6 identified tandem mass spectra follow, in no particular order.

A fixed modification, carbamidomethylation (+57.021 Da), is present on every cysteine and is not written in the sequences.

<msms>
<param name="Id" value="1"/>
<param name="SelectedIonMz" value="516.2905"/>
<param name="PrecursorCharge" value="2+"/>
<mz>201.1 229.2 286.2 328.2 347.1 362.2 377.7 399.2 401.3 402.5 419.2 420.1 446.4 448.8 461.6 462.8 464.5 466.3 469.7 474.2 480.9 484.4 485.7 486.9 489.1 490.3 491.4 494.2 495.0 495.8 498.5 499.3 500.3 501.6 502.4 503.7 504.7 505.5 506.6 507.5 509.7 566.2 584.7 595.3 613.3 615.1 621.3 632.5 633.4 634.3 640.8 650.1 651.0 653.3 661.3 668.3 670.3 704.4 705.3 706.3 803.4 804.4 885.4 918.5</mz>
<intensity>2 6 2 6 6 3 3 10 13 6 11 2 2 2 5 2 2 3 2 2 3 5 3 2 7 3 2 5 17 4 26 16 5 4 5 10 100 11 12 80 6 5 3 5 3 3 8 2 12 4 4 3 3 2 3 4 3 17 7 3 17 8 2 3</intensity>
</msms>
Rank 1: IDVALTGSQK
How sure: very high
Chemical formula: C44H78N12O16; Monoisotopic mass: 1030.5659 Da; Precursor mass error: +0.6 ppm; Explained intensity: 41%; Protein match: alanine--glyoxylate transaminase (KP509_12G065300, A0A8T2TPJ6); Position in protein: 192-201; Order taken from the database: L5-T6, S8-Q9
Annotation:
mz,ion
201.1,a2
229.2,b2
328.2,b3
362.2,y3
399.2,b4
401.3,y4-18
419.2,y4
420.1,y4 M+1
494.2,b5-18
502.4,y5-18
507.5,p-18(2+)
595.3,b6-18
613.3,b6
633.4,y6
634.3,y6 M+1
670.3,b7
704.4,y7
705.3,y7 M+1
803.4,y8
804.4,y8 M+1
885.4,b9
918.5,y9

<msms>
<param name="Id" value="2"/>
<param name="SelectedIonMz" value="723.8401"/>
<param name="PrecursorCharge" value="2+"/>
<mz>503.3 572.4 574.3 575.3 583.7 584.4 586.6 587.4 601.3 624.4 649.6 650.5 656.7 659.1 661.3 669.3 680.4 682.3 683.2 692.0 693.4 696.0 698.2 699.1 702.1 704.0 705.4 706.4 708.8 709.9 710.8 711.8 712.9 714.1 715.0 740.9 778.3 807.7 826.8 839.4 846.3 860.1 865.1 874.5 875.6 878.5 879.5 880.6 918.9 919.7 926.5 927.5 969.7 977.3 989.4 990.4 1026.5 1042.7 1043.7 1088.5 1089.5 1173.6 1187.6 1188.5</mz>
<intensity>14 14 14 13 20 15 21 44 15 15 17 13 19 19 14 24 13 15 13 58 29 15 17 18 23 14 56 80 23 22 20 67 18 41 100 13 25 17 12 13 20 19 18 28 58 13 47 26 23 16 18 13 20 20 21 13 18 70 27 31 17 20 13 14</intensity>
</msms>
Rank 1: WSFM[Oxidation]TGFADQLK
How sure: very high
Chemical formula: C67H95N15O19S; Monoisotopic mass: 1445.6649 Da; Precursor mass error: +0.5 ppm; Explained intensity: 23%; Protein match: Maintenance of Photosystem II under High light 2 C-terminal domain-containing protein (KP509_30G065600, A0A8T2R472); Position in protein: 204-215; Order taken from the database: W1-S2, G6-F7, D9-Q10, L11-K12
Annotation:
mz,ion
503.3,y4
574.3,y5
587.4,y10(2+)
669.3,b5
715.0,p-18(2+)
778.3,y7
879.5,y8
880.6,y8 M+1
926.5,b8-18
927.5,b8-18 M+1
1026.5,y9
1173.6,y10
1187.6,b10

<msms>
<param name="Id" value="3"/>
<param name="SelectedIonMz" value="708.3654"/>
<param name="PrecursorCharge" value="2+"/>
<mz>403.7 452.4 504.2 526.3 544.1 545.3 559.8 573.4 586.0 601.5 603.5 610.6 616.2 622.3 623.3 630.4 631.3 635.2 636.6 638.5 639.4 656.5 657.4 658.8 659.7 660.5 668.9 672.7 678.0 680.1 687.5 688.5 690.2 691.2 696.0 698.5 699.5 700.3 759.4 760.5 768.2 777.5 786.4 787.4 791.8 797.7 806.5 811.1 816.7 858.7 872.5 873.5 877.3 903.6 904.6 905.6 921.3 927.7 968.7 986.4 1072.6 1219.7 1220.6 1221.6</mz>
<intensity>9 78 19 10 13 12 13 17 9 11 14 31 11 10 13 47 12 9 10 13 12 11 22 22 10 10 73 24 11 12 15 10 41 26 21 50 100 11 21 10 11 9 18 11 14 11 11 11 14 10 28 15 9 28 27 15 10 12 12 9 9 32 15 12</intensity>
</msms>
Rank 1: DDLSLLEGPTLDK
How sure: high
Chemical formula: C61H102N14O24; Monoisotopic mass: 1414.7191 Da; Precursor mass error: -2.0 ppm; Explained intensity: 26%; Protein match: Long-chain-alcohol oxidase (KP509_14G034300, A0A8T2T8V3); Position in protein: 284-296; Order taken from the database: D1-L3, S4-L5, P9-K13
Annotation:
mz,ion
526.3,b5-18
573.4,y5
630.4,y6
631.3,y6 M+1
657.4,b6
699.5,p-18(2+)
759.4,y7
760.5,y7 M+1
786.4,b7
787.4,b7 M+1
872.5,y8
873.5,y8 M+1
1072.6,y10

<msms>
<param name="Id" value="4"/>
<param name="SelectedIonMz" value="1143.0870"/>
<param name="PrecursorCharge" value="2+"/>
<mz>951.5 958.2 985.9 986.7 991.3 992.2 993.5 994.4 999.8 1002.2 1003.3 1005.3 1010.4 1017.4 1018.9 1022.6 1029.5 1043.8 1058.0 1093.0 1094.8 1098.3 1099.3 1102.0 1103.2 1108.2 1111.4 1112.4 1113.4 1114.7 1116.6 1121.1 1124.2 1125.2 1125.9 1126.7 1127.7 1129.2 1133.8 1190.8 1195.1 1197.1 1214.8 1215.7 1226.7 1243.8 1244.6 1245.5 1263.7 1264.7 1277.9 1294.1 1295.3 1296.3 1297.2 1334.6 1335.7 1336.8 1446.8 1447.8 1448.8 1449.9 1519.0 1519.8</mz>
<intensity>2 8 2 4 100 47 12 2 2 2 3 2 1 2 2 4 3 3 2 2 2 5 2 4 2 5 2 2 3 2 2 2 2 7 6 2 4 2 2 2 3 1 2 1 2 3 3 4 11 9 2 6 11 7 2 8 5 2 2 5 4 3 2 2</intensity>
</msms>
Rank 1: EVAAPNGQAIAPGSILYVAACGR
How sure: high
Chemical formula: C99H161N29O31S; Monoisotopic mass: 2284.1634 Da; Precursor mass error: -1.7 ppm; Explained intensity: 13%; Order taken from the database: E1-A3, A4-A9, A11-R23
Annotation:
mz,ion
951.5,b10
993.5,y20(2+)
1263.7,y12 or b14
1334.6,y13
1335.7,y13 M+1
1447.8,y14
1448.8,y14 M+1

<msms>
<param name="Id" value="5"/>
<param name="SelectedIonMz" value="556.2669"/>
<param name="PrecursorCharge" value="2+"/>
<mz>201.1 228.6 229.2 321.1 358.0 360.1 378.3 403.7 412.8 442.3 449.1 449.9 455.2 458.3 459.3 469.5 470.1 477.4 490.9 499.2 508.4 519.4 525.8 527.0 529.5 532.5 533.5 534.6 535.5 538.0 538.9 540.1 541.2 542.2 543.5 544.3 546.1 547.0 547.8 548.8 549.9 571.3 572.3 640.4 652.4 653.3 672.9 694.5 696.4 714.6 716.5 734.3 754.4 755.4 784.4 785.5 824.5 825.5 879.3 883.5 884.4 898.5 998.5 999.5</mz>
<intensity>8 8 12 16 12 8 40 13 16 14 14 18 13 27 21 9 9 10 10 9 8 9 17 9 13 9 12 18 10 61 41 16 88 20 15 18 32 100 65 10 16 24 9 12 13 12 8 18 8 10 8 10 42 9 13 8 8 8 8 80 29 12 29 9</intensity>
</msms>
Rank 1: LDENVYGSSK
How sure: very high
Chemical formula: C47H74N12O19; Monoisotopic mass: 1110.5193 Da; Precursor mass error: -0.1 ppm; Explained intensity: 47%; Protein match: Lipoxygenase (KP509_25G030300, A0A8T2RQ01); Position in protein: 355-364; Order taken from the database: G7-K10
Annotation:
mz,ion
201.1,a2
229.2,b2
321.1,y3 or y6(2+)
358.0,b3
360.1,y4-18
378.3,y4
442.3,y8(2+)
455.2,b4-17
541.2,y5
542.2,y5 M+1
547.0,p-18(2+)
571.3,b5
572.3,b5 M+1
640.4,y6
716.5,b6-18
734.3,b6
754.4,y7
755.4,y7 M+1
883.5,y8
884.4,y8 M+1
998.5,y9
999.5,y9 M+1

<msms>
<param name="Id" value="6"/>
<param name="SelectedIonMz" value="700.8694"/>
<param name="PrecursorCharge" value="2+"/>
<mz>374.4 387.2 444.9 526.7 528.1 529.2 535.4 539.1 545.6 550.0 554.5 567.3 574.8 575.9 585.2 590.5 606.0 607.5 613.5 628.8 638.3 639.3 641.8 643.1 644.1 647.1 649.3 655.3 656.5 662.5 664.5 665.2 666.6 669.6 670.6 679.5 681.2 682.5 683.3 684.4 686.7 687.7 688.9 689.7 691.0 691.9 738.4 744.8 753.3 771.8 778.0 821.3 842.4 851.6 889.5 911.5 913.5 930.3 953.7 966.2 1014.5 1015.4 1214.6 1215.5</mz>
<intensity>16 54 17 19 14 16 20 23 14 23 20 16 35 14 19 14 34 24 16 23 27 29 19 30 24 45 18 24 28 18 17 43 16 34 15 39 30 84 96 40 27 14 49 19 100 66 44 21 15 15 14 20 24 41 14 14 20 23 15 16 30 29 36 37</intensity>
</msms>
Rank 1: SVAEYLYDILSK
How sure: high
Chemical formula: C65H101N13O21; Monoisotopic mass: 1399.7235 Da; Precursor mass error: +0.5 ppm; Explained intensity: 11%; Protein match: Signal recognition particle receptor subunit beta (KP509_04G036600, A0A8T2UZ10); Position in protein: 151-162; Order taken from the database: S1-V2, A3-E4, Y7-K12
Annotation:
mz,ion
387.2,b4
738.4,y6
851.6,y7
1014.5,y8
1214.6,y10

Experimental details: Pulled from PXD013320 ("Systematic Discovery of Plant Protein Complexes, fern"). Sampled organism(s): Ceratopteris richardii. Protease used: trypsin. Run on Orbitrap Fusion. Expect fragment mass errors of up to 0.5 m/z.